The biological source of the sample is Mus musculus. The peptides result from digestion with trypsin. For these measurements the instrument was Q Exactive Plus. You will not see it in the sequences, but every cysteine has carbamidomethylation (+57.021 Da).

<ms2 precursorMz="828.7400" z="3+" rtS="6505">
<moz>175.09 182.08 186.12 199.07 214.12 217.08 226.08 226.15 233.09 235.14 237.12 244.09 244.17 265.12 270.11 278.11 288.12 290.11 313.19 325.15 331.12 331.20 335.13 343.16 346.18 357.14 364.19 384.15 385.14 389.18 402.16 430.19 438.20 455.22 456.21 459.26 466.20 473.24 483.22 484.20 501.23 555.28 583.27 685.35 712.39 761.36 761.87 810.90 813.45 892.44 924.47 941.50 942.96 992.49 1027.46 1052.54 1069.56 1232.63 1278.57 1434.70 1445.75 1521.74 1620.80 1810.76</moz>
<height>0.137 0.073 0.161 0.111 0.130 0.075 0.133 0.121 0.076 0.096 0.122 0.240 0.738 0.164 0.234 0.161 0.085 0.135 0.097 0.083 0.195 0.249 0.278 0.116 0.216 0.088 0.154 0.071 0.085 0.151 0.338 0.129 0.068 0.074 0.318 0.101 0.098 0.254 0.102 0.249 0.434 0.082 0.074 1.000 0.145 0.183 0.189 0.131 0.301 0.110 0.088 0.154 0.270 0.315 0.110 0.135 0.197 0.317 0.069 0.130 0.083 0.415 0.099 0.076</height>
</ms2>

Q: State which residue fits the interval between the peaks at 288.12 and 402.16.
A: The spacing comes out at 114.04. That corresponds to asparagine (N), residue mass 114.04.

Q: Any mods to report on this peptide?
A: Yes, the peptide bears oxidation on W11.

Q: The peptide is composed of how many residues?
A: The peptide has 21 residues.

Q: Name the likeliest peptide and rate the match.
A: ASENVVTYVSW[+15.9949]YQQKPEQSPK
Confidence: highly likely, 90%

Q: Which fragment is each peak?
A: 186.12 (internal NV-CO), 199.07 (internal SE-H2O), 214.12 (internal NV), 217.08 (internal SE), 226.08 (internal EN-H2O), 226.15 (y2-H2O), 237.12 (internal TY-CO), 244.09 (internal EN), 244.17 (y2), 265.12 (internal TY), 270.11 (b3-H2O), 288.12 (b3), 290.11 (internal SW[+15.9949]), 313.19 (y3-H2O), 325.15 (internal ENV-H2O), 331.12 (internal SEN), 331.20 (y3), 343.16 (internal ENV), 346.18 (internal VTY-H2O), 364.19 (internal VTY), 384.15 (b4-H2O), 385.14 (b4-NH3), 389.18 (internal VSW[+15.9949]), 402.16 (b4), 430.19 (internal SENV), 459.26 (y4), 473.24 (a5), 483.22 (b5-H2O), 484.20 (b5-NH3), 501.23 (b5), 583.27 (b6-NH3), 685.35 (y6), 761.36 (y12++), 761.87 (y12++ M+1), 810.90 (y13++), 813.45 (y7), 892.44 (y14++), 924.47 (y8-NH3), 941.50 (y8), 942.96 (y15++), 992.49 (y16++), 1052.54 (y9-NH3), 1069.56 (y9), 1232.63 (y10), 1434.70 (y11), 1521.74 (y12), 1620.80 (y13)